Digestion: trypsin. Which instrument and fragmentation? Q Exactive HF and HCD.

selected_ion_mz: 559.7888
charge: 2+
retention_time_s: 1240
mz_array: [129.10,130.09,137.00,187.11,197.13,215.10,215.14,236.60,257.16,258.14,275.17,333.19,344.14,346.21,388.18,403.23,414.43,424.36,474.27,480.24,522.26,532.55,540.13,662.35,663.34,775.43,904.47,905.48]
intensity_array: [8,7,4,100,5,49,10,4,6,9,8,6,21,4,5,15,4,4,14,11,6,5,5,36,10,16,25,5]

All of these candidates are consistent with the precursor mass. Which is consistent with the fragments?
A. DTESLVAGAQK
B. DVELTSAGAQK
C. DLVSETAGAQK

B, sequence DVELTSAGAQK. How many b and y ions match? 4 for A, 9 for B and 4 for C.

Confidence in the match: confident, 99%
Labelled peaks: {"y1-H2O": 129.10, "y1-NH3": 130.09, "a2": 187.11, "internal LT-H2O": 197.13, "b2": 215.10, "internal LT": 215.14, "y2-H2O": 257.16, "y2-NH3": 258.14, "y2": 275.17, "b3": 344.14, "y3": 346.21, "y4": 403.23, "y5": 474.27, "y7": 662.35, "y8": 775.43, "y9": 904.47}